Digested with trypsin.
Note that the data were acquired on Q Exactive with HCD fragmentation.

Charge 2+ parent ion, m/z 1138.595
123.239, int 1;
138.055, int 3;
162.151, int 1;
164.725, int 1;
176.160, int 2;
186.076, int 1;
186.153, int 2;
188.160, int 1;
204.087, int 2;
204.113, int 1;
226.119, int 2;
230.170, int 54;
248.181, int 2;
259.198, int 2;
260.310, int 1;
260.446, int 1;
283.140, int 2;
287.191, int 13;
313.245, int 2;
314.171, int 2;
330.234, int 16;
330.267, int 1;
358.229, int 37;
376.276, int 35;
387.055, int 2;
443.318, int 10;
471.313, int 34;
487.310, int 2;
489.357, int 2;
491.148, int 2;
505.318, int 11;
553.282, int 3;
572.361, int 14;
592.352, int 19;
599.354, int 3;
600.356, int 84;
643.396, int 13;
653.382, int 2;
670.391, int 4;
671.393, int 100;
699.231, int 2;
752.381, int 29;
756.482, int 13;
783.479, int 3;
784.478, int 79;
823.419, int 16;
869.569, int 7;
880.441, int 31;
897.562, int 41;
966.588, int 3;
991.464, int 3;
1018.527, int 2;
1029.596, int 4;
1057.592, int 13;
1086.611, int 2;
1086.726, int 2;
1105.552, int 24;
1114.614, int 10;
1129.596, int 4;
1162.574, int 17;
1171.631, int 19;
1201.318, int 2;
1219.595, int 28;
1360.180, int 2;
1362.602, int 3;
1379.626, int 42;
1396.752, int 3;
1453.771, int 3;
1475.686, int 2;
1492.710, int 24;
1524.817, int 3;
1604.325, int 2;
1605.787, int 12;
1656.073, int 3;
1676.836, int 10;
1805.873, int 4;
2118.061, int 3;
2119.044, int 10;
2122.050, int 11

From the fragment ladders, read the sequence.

The precursor is at m/z 1138.595, its charge is 2+, and its neutral mass is 2275.175 Da.

Reading from the C-terminal end, the y series starts at water plus a proton (19.018):
y1 376.276: +357.258 = K(+229.16)
y2 505.318: +129.042 = E
y3 592.352: +87.034 = S
y4 752.381: +160.029 = C(+57.02)
y5 823.419: +71.038 = A
y6 880.441: +57.022 = G
y8 1105.552: +225.111 = tentatively P + Q, order unknown
y9 1162.574: +57.022 = G
y10 1219.595: +57.021 = G
y11 1379.626: +160.031 = C(+57.02)
y12 1492.710: +113.084 = L/I
y13 1605.787: +113.077 = L/I
y14 1676.836: +71.049 = A
y15 1805.873: +129.037 = E
From the last y ion to the intact peptide (MH+): 470.31 = tentatively L/I + Q, after taking off the terminal +229.16, order unknown

The b-ion series, read from the N-terminus, with a start of 1.007 (one proton):
b1 287.191: +286.184 = G with the terminal +229.16
b2 358.229: +71.038 = A
b3 471.313: +113.084 = L/I
b4 600.356: +129.043 = E
b5 671.393: +71.037 = A
b6 784.478: +113.085 = L/I
b7 897.562: +113.084 = L/I
b8 1057.592: +160.030 = C(+57.02)
b9 1114.614: +57.022 = G
b10 1171.631: +57.017 = G
b12 1396.752: +225.121 = tentatively P + Q, order unknown
b13 1453.771: +57.019 = G
b14 1524.817: +71.046 = A

What the steps support is (+229.16)-GALEALLC(+57.02)GG<gap 225.121>GAC(+57.02)SEK(+229.16); they leave the rest open. L = Leu or Ile.

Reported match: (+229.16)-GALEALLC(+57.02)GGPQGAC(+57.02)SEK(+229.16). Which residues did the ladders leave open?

Gap 225.121 -> PQ (225.111)
The whole peptide comes to 2275.171 Da, against 2275.175 measured.

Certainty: almost certain
Annotation: 226.119 = internal-PQ, 230.170 = whole tag, 259.198 = a1, 283.140 = internal-GPQ, 287.191 = b1, 314.171 = internal-ALE, 330.234 = a2, 358.229 = b2, 376.276 = y1, 443.318 = a3, 471.313 = b3, 487.310 = y2-H2O, 505.318 = y2, 572.361 = a4, 592.352 = y3, 600.356 = b4, 643.396 = a5, 653.382 = b5-H2O, 671.393 = b5, 752.381 = y4, 756.482 = a6, 784.478 = b6, 823.419 = y5, 869.569 = a7, 880.441 = y6, 897.562 = b7, 991.464 = y7-NH3, 1029.596 = a8, 1057.592 = b8, 1105.552 = y8, 1114.614 = b9, 1129.596 = parent-H2O++, 1162.574 = y9, 1171.631 = b10, 1219.595 = y10, 1362.602 = y11-NH3, 1379.626 = y11, 1396.752 = b12, 1453.771 = b13, 1475.686 = y12-NH3, 1492.710 = y12, 1524.817 = b14, 1605.787 = y13, 1676.836 = y14, 1805.873 = y15